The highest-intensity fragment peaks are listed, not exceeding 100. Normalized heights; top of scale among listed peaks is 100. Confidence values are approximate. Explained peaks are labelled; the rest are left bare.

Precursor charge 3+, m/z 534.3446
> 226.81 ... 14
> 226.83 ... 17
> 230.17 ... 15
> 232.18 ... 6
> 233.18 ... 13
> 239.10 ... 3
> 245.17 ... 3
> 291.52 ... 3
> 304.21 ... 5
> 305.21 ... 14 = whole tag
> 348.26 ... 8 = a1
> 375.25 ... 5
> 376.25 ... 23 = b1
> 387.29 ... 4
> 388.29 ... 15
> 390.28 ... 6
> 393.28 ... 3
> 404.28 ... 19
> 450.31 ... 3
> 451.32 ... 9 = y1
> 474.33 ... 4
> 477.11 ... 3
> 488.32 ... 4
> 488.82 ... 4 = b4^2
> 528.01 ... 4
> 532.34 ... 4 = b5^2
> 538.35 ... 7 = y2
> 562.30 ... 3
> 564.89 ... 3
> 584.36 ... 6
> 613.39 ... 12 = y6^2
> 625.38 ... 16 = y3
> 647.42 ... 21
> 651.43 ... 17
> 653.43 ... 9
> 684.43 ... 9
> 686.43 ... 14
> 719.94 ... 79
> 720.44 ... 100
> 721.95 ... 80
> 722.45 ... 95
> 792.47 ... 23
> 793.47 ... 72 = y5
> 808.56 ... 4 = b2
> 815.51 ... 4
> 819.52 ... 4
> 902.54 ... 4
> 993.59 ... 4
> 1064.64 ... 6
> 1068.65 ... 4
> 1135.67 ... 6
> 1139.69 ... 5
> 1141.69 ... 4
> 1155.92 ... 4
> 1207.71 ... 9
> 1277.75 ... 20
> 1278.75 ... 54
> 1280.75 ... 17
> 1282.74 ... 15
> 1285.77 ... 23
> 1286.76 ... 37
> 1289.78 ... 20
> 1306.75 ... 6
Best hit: [+304.2071]-AK[+304.2071]PASSK[+304.2071] (probable, 95%)
Modified residues: a TMTpro tag on the N-terminus, a TMTpro tag on K2 and a TMTpro tag on K7
Formula: C53[13C]21H128N12[15N]6O19
Monoisotopic mass: 1600.0130 Da
Intensity explained: 17%
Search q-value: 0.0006
From protein: Large ribosomal subunit protein uL1 (rplA, Q6MJ04)
Neutral mass: 1600.012 Da

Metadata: The origin of the sample is Bdellovibrio bacteriovorus HD100. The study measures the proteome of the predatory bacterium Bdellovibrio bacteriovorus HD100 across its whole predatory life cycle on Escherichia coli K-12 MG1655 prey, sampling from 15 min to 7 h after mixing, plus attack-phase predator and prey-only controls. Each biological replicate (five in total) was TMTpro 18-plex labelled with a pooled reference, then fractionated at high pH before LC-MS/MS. Conditions of this sample: strain: HD100 and K-12 MG1655; material: cell pellet; genotype: wild type; medium: Ca/HEPES buffer. The enzyme used for digestion was trypsin. These spectra were measured on Orbitrap Fusion Lumos.